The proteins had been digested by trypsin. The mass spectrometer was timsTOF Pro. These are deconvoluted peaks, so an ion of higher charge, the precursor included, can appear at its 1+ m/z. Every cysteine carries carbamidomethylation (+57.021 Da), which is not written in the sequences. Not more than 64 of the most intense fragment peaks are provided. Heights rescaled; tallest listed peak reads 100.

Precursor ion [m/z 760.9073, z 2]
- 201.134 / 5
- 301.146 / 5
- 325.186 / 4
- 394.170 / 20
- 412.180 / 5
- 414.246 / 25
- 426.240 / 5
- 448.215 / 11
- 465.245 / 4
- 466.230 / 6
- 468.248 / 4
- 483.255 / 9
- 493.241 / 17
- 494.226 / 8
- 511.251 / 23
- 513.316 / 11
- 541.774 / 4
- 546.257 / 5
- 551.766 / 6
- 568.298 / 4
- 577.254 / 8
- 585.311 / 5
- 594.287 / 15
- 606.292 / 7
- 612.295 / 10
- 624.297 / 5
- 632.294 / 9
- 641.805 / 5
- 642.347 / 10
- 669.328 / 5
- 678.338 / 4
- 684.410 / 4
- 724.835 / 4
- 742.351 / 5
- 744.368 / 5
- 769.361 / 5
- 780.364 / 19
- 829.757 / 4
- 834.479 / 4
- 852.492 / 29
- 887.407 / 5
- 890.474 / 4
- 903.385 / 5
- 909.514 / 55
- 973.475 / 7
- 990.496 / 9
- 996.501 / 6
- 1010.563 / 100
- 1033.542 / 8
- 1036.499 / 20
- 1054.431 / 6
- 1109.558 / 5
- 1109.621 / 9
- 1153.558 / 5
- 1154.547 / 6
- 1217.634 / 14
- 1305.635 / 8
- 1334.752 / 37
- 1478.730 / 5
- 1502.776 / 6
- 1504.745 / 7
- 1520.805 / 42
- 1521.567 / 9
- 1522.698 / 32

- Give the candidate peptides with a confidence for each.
  EGPQVTGPIEVPAAR 99%

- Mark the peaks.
  m/z 1010.563: y10
m/z 909.514: y9
m/z 1520.805: p
m/z 1334.752: y13
m/z 852.492: y8
m/z 414.246: y4
m/z 511.251: b5
m/z 394.170: b4-H2O
m/z 493.241: b5-H2O
m/z 594.287: b6-H2O
m/z 513.316: y5
m/z 612.295: b6
m/z 642.347: y6
m/z 990.496: b10-H2O
m/z 1109.621: y11
m/z 483.255: a5
m/z 494.226: b5-NH3
m/z 669.328: b7
m/z 412.180: b4
m/z 325.186: int(PQV)
m/z 834.479: y8-H2O

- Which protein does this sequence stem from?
  Cysteine-rich protein 2 (CRIP2, P52943), residues 83 to 97.

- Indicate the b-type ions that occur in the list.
  b4, b5, b6 and b7.

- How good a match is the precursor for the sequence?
  Theoretical m/z 760.9070; mass error +0.4 ppm.

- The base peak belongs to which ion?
  The m/z 1010.563 peak is y10, meaning the last 10 residues (TGPIEVPAAR), charge 1+.